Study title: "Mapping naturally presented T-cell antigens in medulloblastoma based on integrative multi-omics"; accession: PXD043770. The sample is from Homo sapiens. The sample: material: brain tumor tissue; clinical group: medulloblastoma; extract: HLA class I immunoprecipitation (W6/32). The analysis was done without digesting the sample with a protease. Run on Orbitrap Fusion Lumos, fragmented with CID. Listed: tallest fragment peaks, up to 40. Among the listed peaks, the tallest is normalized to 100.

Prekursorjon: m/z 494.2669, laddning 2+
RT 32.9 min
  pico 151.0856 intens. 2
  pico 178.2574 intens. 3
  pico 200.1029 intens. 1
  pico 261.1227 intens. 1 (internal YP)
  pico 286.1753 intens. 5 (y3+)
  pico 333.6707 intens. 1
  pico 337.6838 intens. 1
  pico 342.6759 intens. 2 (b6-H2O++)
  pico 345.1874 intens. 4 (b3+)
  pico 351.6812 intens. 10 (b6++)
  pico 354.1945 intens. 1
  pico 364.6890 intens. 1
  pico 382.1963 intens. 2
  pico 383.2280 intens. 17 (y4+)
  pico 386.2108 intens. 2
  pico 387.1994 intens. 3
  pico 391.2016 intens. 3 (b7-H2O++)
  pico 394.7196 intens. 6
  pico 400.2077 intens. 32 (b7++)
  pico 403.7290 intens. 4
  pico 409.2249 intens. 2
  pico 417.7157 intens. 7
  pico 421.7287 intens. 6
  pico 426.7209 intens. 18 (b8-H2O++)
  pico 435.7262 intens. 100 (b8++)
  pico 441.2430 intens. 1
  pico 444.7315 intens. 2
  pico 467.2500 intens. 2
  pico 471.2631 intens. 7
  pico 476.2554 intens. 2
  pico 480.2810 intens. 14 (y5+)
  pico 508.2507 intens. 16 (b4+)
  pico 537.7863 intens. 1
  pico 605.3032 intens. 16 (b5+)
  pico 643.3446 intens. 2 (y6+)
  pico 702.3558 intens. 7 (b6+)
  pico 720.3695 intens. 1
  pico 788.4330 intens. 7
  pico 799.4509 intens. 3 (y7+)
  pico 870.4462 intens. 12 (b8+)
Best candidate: STRYPPPAV [almost certain]
Formula: C45H70N12O13
Error: +0.7 ppm
Matched intensity: 80%
Cleavages seen: 7 of 8
Source protein: Collagen alpha-3(VI) chain (COL6A3, P12111)
Residues: 1422-1430
Observed mass: 986.519 Da